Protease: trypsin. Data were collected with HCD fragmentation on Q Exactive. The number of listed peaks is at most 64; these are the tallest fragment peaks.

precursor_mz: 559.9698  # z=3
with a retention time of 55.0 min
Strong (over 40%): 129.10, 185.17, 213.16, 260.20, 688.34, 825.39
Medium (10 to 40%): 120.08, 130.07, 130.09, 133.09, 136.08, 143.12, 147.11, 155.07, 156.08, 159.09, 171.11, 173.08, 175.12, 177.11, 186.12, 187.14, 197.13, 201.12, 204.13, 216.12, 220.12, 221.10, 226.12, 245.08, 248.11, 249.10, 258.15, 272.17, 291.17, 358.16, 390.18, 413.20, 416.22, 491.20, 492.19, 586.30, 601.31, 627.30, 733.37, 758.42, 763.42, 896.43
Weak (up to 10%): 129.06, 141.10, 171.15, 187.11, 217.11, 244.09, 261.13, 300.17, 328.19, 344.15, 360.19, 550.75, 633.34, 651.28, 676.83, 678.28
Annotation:
* 185.17 = a2
* 688.34 = y7
* 213.16 = b2
* 825.39 = y8
* 896.43 = y9
* 416.22 = y4
* 175.12 = y1
* 413.20 = y8^2+
* 601.31 = y6
* 627.30 = y12^2+
* 733.37 = y14^2+
* 358.16 = int(DEL)
* 226.12 = int(APG)
* 328.19 = int(LVD)
* 344.15 = int(VDE)
* 676.83 = y13^2+
Sequence: LVLVDELAHSNAPGSR, 0.99
Modified residues: none | Formula: C72H120N22O24 | Calculated mass: 1676.8846 Da | Explained intensity: 31% | Cleavages seen: 9 of 15 | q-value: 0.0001 | Order not fixed by the main ion series: L1-V2, D5-L7, N11-A12, P13-S15